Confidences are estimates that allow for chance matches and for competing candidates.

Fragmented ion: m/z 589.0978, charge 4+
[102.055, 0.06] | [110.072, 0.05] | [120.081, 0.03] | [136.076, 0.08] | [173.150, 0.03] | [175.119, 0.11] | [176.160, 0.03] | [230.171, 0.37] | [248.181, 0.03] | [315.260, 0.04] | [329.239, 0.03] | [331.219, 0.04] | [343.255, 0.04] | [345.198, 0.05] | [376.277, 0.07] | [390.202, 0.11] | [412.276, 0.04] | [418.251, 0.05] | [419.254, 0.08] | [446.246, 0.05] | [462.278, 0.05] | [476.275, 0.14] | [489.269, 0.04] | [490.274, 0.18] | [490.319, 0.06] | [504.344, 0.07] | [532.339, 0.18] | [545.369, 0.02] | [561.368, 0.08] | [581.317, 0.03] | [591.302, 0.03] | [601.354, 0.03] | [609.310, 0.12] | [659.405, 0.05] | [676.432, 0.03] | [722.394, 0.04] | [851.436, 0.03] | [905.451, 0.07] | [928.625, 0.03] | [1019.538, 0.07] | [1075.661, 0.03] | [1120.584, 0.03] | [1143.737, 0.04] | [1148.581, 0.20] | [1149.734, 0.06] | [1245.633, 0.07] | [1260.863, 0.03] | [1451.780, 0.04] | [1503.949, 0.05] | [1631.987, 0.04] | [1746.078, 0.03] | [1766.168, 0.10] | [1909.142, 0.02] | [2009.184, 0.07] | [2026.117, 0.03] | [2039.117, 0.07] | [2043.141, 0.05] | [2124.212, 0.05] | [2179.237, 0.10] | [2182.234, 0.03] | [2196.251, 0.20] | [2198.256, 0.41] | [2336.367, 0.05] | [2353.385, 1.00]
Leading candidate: [+229.1629]-DTYIENEK[+229.1629]LISGK[+229.1629]R
Reliability: very strong
Error: -0.0 ppm; Share of listed intensity explained: 41%; Backbone bonds with an ion: 8 of 13; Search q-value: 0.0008; Species: Homo sapiens
Interpreted peaks: immonium E = 102.055 | immonium Y = 136.076 | y1 = 175.119 | tag ion = 230.171 | b1 = 345.198 | a2 = 418.251 | b2 = 446.246 | a3 = 581.317 | b3-H2O = 591.302 | b3 = 609.310 | y4-NH3 = 659.405 | y4 = 676.432 | b4 = 722.394 | b5 = 851.436 | b8 = 1451.780 | y10 = 1631.987 | y13 = 2009.184 | precursor = 2353.385

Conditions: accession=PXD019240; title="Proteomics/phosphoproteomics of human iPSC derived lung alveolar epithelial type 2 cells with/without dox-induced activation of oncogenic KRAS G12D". Origin (species): Homo sapiens. Sample conditions: strain: iPSC line with NKX2-1 GFP and SFTPC tdTomato reporters; material: iPSC-derived alveolar epithelial type 2 cells; genotype: doxycycline-inducible KRAS G12D in AAVS1; extract: whole proteome; tmt mix: doxycycline vs vehicle. The sample was digested using trypsin. Instrument used: Q Exactive HF-X. The software merged each recognised isotope cluster into one peak at charge 1.